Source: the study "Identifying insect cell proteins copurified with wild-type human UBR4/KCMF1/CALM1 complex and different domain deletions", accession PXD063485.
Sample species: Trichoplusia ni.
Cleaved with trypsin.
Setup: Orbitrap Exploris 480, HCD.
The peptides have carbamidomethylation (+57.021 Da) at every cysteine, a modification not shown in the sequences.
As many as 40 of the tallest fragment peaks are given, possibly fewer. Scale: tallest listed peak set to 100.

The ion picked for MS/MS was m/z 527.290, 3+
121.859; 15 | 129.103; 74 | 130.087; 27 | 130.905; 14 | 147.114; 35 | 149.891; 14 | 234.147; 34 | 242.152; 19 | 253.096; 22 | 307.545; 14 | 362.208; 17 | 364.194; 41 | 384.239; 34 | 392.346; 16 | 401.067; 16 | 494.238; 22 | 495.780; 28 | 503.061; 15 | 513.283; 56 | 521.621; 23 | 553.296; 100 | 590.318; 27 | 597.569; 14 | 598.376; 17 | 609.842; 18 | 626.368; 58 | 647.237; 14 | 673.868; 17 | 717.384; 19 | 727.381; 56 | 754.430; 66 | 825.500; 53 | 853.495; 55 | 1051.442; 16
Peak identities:
| m/z | ion |
|---|---|
| 129.103 | y1-18 |
| 130.087 | y1-17 |
| 147.114 | y1 |
| 234.147 | y2 |
| 242.152 | int(LQ) |
| 253.096 | int(HD) |
| 362.208 | y3 |
| 364.194 | y6^2 |
| 384.239 | b3 |
| 494.238 | int(HDLQ) |
| 495.780 | b8^2 |
| 513.283 | b4 |
| 521.621 | parent-17^3 |
| 553.296 | b9^2 |
| 590.318 | y5 |
| 598.376 | a5 |
| 609.842 | b10^2 |
| 626.368 | b5 |
| 673.868 | b11^2 |
| 717.384 | b12^2 |
| 727.381 | y6 |
| 754.430 | b6 |
| 825.500 | a7 |
| 853.495 | b7 |
Best candidate: RNLELQVHDLQSK, probability 0.99
Formula: C67H114N22O22 | Theoretical neutral mass: 1578.8478 Da | Matched intensity: 86% | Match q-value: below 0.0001 | Source protein: Golgin subfamily A member 2 (LOC113501252, A0A7E5WBU3) | Precursor neutral mass: 1578.848 Da | Residues whose order the peaks leave open: R1-L3